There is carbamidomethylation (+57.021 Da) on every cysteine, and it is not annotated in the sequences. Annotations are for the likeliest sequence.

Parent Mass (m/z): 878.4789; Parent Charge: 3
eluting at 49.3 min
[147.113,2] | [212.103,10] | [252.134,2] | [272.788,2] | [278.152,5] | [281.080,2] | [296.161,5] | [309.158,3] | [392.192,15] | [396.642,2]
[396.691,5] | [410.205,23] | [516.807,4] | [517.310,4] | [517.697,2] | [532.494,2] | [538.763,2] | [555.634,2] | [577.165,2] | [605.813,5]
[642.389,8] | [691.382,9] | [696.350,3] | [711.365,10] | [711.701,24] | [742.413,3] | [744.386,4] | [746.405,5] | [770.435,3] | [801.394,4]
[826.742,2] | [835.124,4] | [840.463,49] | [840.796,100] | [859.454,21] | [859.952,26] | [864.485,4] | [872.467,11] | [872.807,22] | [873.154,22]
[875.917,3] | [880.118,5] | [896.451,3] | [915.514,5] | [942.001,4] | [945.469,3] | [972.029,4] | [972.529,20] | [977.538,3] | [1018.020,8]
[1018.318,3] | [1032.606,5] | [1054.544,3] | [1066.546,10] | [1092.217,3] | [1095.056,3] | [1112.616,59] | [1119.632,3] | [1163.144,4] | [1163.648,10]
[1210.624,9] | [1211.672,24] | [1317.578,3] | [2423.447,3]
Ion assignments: y1 at 147.113; b3 at 212.103; internal-GPP at 252.134; internal-PPT-H2O at 278.152; internal-PPT at 296.161; b4 at 309.158; b5-H2O at 392.192; b5 at 410.205; y10^2 at 516.807; y10^2 M+1 at 517.310; y6 at 642.389; b8 at 691.382; internal-PVHFQS at 696.350; y24^3 at 840.463; y24^3 M+1 at 840.796; y16^2 at 864.485; prec-H2O^3 at 872.467; prec-NH3^3 at 872.807; y18^2 at 972.029; y10 at 1032.606; y21^2 at 1112.616; y11 at 1119.632; y22^2 at 1163.144; y23^2 at 1211.672
Call: GGPPTPAINTPVHFQSPPPVPGEVLK - highly likely, 90%
Calculated mass: 2632.4013 Da; Explained intensity: 59%; Species: Homo sapiens; Neutral mass: 2632.415 Da

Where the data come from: Sampled organism(s): Homo sapiens. Fragmentation | HCD.